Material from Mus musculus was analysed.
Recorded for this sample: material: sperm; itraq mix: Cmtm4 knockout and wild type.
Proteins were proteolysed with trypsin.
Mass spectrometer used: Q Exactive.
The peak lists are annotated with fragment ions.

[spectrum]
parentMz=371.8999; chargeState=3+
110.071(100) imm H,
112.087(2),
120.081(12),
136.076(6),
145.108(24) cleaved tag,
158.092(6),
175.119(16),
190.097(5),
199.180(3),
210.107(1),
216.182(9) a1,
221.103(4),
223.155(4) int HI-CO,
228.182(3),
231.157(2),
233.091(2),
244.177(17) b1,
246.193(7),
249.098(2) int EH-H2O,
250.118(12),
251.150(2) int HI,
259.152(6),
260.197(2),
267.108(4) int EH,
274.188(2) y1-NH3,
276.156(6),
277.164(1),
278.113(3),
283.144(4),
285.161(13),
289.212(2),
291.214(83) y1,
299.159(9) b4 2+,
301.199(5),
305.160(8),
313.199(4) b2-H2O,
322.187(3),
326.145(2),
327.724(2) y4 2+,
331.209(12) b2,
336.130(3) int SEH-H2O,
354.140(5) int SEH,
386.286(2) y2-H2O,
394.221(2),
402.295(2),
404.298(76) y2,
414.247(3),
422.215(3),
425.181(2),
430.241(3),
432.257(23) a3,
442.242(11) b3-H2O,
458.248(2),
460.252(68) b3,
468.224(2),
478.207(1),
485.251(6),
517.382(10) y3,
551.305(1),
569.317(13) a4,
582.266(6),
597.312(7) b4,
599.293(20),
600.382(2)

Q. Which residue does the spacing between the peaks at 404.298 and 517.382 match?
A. The spacing comes out at 113.084. That corresponds to leucine or isoleucine (L/I), residue mass 113.084.

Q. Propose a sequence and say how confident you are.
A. (itraq4)-VSEHILK(itraq4)
Assignment confidence: 0.99

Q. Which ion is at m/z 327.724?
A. That peak, m/z 327.724, is y4 2+: the last 4 residues (HILK), charge 2+.

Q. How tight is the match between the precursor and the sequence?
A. Calculated m/z 371.9005 implies an error of -1.7 ppm.

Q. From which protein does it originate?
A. A-kinase anchor protein 4 (Akap4, Q60662), residues 496 to 502; number of other genes with the same peptide: 1.

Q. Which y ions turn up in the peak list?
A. y1, y2, y3 and y4.